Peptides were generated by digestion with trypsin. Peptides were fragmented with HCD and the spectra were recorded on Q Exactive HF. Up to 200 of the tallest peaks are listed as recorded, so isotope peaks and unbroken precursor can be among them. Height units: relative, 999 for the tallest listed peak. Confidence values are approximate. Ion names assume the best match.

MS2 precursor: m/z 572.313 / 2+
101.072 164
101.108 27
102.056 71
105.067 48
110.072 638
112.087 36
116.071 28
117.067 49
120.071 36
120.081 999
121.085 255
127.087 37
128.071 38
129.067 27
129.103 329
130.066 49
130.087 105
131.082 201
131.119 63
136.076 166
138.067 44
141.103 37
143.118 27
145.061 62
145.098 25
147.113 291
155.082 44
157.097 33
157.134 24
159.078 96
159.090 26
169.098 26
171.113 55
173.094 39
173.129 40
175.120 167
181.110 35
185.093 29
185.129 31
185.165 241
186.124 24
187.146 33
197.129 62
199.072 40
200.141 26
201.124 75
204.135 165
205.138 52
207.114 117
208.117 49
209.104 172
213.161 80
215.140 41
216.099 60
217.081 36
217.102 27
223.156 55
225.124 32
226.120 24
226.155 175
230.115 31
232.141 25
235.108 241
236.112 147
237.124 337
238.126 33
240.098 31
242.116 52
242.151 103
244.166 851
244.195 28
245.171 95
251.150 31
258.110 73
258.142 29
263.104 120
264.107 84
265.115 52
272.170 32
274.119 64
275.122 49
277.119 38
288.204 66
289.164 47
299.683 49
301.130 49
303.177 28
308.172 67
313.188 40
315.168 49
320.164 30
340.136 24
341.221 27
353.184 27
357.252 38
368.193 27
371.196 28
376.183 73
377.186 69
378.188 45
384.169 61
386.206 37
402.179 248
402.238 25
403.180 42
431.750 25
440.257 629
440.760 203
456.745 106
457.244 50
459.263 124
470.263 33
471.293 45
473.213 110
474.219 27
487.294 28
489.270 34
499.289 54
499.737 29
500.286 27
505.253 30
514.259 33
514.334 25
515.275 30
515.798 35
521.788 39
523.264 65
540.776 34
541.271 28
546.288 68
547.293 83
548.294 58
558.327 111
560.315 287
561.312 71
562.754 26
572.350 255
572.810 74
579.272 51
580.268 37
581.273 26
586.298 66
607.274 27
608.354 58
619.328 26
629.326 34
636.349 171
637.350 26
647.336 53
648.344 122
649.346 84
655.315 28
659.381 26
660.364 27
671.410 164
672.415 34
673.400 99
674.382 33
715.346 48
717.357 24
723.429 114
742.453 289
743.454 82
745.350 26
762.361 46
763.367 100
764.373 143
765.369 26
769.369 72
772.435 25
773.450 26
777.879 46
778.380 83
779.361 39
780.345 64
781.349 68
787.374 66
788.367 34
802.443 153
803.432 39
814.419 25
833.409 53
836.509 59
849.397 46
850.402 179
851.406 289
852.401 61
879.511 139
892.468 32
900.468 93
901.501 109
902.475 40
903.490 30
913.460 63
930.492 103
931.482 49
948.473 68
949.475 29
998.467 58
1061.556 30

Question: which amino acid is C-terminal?
Residue: lysine (K).

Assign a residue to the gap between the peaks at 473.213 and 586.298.
The residue mass of leucine or isoleucine (L/I) is 113.084, which matches the gap of 113.085.

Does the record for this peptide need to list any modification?
Nope.

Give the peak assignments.
147.113 [y1]; 244.166 [y2]; 357.252 [y3]; 471.293 [y4]; 558.327 [y5]; 671.410 [y6]; 742.453 [y7]; 879.511 [y8]; 440.257 [y8^2+]; 521.788 [y9^2+]; 265.115 [b2]; 402.179 [b3]; 473.213 [b4]; 586.298 [b5]; 787.374 [b7]; 900.468 [b8]; 129.103 [y1-H2O]; 130.087 [y1-NH3]; 226.155 [y2-H2O]; 431.750 [y8-NH3^2+]; 384.169 [b3-H2O]; 655.315 [b6-H2O]; 769.369 [b7-H2O]; 237.124 [a2]; 315.168 [internal-LSN]; 386.206 [internal-ALSN]; 101.108 [Imm-K]; 110.072 [Imm-H]; 136.076 [Imm-Y]; 238.126 [a2 isotope]; 245.171 [y2 isotope]; 403.180 [b3 isotope]; 440.760 [y8^2+ isotope]; 474.219 [b4 isotope]; 672.415 [y6 isotope]; 743.454 [y7 isotope]

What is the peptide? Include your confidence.
TYHALSNLPK - firm, 99%
Probable co-eluting peptide: GSFSDTGLGDGK, 2+, precursor 570.76. Ions: 145.061 [b2]; 204.135 [y2]; 376.183 [y4]; 489.270 [y5]; 546.288 [y6]; 647.336 [y7]; 762.361 [y8]; 849.397 [y9]